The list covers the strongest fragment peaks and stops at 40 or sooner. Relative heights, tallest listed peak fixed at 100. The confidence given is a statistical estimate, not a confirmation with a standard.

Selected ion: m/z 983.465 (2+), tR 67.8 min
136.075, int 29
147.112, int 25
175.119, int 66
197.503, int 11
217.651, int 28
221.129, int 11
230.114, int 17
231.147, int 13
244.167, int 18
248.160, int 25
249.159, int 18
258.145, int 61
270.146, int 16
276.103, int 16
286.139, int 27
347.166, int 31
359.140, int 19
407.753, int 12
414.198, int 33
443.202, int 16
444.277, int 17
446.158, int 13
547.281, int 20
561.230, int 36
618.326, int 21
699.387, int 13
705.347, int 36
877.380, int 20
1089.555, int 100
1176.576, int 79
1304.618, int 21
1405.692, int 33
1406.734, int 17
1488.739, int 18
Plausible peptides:
  (+57.02)-DIQM(+15.99)TQSPSTLSASVGDR (doubtful, 25%)
  D(+57.02)IQM(+15.99)TQSPSTLSASVGDR (doubtful, 15%)
The doubt is over which residue is modified.
Peak assignments, assuming the first:
ion	m/z
y1	175.119
TQ internal	230.114
a2	258.145
b2	286.139
y3	347.166
b3	414.198
b4	561.230
b7	877.380
y11	1089.555
y12	1176.576
y13	1304.618
y14	1405.692

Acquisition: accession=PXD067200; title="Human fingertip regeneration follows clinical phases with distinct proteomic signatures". Sample organism: Homo sapiens. The sample: material: wound fluid; clinical group: fingertip amputation wound; treatment: silicone finger cap. Proteolysis was carried out with trypsin. Spectra from Q Exactive HF.